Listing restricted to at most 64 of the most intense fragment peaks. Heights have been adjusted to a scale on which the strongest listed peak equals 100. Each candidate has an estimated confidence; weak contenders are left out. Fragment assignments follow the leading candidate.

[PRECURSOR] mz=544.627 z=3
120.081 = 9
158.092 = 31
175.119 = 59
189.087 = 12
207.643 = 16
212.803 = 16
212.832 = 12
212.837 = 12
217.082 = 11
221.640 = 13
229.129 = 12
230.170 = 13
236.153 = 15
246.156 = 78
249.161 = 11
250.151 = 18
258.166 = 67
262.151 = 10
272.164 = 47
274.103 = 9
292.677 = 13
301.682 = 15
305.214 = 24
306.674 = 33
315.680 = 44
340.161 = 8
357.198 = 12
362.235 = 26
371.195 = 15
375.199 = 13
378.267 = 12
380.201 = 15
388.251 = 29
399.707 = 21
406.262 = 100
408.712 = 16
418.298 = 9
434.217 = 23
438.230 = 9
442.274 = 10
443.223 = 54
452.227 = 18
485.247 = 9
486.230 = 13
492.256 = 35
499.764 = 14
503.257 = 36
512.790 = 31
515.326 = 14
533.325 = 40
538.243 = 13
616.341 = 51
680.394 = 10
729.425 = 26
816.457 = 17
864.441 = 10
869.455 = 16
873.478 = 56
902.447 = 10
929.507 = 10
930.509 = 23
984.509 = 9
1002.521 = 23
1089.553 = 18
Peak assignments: b1 (406.262); y2 (246.156); y1 (175.119); y8 (873.478); b6-H2O^2 (443.223); y5 (616.341); b2^2 (272.164); b3^2 (315.680); y4 (503.257); b3-H2O^2 (306.674); y1-NH3 (158.092); y6 (729.425); cleaved tag (305.214); y9 (1002.521); b5-H2O^2 (399.707); b6^2 (452.227); y10 (1089.553); y7 (816.457); b5^2 (408.712); b4-H2O^2 (371.195); b4^2 (380.201); a2 (515.326); b7-H2O^2 (499.764); y3 (375.199); y4-NH3 (486.230); int(SE-CO) (189.087); a1 (378.267); y2-NH3 (229.129); int(SE) (217.082); int(SEG) (274.103); y9-H2O (984.509); y4-H2O (485.247)
Possible peptides: {"[TMTpro]-THSEGSLLQEAR": 0.99}
Mods: a TMTpro tag on the N-terminus
Bond coverage: 11 of 11
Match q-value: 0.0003
Protein: Regulator of G-protein signaling 3 (Rgs3, P49797)
Organism: Rattus norvegicus
Observed mass: 1630.859 Da

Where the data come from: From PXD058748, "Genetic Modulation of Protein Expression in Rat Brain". Sample organism: Rattus norvegicus. Sample conditions: material: whole brain. Digestion was done with trypsin. Fragmentation: HCD; instrument: Orbitrap Fusion.